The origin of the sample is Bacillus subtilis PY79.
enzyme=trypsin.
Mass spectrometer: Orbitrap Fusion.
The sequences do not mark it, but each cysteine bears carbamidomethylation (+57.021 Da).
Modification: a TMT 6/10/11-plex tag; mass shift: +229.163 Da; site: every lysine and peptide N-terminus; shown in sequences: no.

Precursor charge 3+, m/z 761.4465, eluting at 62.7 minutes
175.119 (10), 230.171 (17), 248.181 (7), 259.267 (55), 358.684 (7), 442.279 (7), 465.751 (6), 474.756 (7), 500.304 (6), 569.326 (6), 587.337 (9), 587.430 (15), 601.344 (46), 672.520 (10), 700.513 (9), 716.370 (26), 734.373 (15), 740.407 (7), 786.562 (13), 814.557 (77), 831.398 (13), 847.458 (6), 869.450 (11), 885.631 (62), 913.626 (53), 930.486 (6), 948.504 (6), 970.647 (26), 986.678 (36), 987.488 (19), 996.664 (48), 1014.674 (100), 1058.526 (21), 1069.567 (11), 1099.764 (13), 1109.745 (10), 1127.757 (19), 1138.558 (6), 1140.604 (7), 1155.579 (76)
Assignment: KINVTIPAGVDDGQQLR, near certain
Calculated monoisotopic mass: 2281.3160 Da | Backbone bonds with an ion: 12 of 16 | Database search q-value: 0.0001
Interpreted peaks:
b5	1014.674
b3	814.557
y11	1155.579
a4	885.631
b4	913.626
b5-H2O	996.664
y5	601.344
a5	986.678
y6	716.370
y10	1058.526
y9	987.488
b6	1127.757
tag ion	230.171
b1	587.430
a3	786.562
a6	1099.764
y7	831.398
y1	175.119
a2	672.520
b6-H2O	1109.745
b2	700.513
y11-NH3	1138.558